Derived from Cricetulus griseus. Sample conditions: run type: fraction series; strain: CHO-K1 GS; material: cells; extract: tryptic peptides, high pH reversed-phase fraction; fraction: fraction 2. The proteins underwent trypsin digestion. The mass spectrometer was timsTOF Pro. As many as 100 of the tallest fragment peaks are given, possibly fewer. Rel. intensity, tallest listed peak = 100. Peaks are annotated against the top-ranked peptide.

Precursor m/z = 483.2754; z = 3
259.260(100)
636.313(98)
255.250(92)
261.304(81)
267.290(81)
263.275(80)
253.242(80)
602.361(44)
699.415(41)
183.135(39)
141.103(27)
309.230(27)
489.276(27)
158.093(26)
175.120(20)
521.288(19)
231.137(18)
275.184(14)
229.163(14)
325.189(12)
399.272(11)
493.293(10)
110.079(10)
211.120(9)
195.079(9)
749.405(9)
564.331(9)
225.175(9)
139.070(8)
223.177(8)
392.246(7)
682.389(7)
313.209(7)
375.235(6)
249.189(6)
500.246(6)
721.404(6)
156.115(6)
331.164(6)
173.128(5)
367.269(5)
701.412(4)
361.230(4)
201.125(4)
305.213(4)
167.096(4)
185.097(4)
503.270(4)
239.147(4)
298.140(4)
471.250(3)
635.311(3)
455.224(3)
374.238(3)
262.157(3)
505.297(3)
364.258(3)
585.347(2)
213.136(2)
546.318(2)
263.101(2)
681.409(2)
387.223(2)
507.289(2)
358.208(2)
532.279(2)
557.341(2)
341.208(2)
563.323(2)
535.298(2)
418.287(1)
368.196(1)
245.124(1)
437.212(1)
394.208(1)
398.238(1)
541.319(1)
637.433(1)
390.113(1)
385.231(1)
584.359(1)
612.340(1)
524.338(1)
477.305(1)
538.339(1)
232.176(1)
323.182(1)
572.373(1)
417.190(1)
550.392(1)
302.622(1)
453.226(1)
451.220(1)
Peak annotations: b3 at 636.313, y5 at 602.361, y6 at 699.415, y4 at 489.276, y1-NH3 at 158.093, y1 at 175.120, b2 at 521.288, internal PLN at 325.189, a2 at 493.293, b4 at 749.405, b1 at 392.246, y6-NH3 at 682.389, y3 at 375.235, a4 at 721.404, whole tag at 305.213, y6-H2O at 681.409, y3-NH3 at 358.208, y6-H2O^2+ at 341.208, y2-NH3 at 245.124, y7-NH3^2+ at 398.238
Interpretation: (tmtpro)-SEDLPLNISR (50%); alternatively (tmtpro)-SEDIPLNLSR (50%)